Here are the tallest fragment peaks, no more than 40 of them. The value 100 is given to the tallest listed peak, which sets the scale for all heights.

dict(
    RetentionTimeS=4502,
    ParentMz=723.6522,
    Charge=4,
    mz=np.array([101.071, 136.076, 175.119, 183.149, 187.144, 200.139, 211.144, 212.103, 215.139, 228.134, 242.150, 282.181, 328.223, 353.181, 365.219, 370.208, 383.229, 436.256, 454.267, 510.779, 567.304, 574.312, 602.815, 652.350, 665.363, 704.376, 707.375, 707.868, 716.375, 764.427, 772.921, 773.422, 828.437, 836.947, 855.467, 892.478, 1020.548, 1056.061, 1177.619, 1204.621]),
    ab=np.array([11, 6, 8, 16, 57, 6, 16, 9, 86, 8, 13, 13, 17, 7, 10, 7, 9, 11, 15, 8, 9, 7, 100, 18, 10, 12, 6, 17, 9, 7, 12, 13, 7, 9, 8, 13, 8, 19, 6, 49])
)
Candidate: TIIPLATAPNVQQIQVPGSKFHYVR[+0.9840]L (low); else TIIPLATAPNVQQIQ[+0.9840]VPGSKFHYVRL (very low)
Same sequence; the site is what is uncertain.
Protein: Protein lin-54 homolog (LIN54, Q6MZP7); Location: 338-363
Annotated peaks (best match):
  136.076 Imm-Y
  187.144 a2
  215.139 b2
  328.223 b3
  602.815 y10++
  652.350 y11++
  704.376 y18+++
  707.375 y12-H2O++
  707.868 y12-NH3++
  716.375 y12++
  764.427 y13-NH3++
  772.921 y13++
  773.422 y13++ isotope
  828.437 y14-NH3++
  836.947 y14++
  855.467 y23+++
  892.478 y15-NH3++
  1020.548 b20-NH3++
  1056.061 y18++
  1177.619 y21++
  1204.621 y10

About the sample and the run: Sampled organism(s): Homo sapiens. The sample: strain: Jurkat; extract: K-GG peptide immunoprecipitation; method: SILAC triple labelling (light/medium/heavy), basic reversed-phase fractionation; fraction: basic reversed-phase fraction 5. Method used for fragmentation: HCD.